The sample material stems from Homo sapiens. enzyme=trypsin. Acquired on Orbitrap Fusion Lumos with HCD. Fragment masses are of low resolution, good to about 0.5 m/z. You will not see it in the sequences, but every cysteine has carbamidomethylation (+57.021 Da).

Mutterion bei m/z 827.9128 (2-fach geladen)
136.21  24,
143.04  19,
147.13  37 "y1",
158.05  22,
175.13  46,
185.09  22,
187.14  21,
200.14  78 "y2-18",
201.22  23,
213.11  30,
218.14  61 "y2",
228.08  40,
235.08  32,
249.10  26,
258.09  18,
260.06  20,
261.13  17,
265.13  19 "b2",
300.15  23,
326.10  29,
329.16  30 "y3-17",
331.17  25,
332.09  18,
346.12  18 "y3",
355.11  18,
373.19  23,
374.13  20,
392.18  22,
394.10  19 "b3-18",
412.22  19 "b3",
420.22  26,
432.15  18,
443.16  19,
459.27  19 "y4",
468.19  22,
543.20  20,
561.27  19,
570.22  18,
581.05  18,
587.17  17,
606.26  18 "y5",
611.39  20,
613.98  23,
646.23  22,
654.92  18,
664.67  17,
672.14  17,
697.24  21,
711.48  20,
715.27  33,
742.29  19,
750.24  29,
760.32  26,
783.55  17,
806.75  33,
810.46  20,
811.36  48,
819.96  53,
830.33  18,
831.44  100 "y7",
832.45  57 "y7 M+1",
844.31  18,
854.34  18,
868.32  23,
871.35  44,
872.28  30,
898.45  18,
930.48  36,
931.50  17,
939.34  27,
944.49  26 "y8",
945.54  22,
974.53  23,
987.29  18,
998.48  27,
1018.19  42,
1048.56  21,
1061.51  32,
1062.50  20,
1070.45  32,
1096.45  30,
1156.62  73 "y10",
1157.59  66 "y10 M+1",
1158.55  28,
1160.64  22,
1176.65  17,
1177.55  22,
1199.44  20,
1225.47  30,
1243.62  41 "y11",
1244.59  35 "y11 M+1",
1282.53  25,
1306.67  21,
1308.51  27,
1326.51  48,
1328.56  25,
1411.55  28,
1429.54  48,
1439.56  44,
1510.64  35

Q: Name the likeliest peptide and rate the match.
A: {"YTM(+15.99)SPDLPQFLQAK": "near certain, 99%"}

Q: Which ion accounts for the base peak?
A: The ion y7 accounts for m/z 831.44: the last 7 residues (PQFLQAK), charge 1+.

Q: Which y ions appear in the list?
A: y1, y2, y3, y4, y5, y7, y8, y10 and y11.

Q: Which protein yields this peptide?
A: Nebulin (NEB, P20929), residues 1272 to 1285.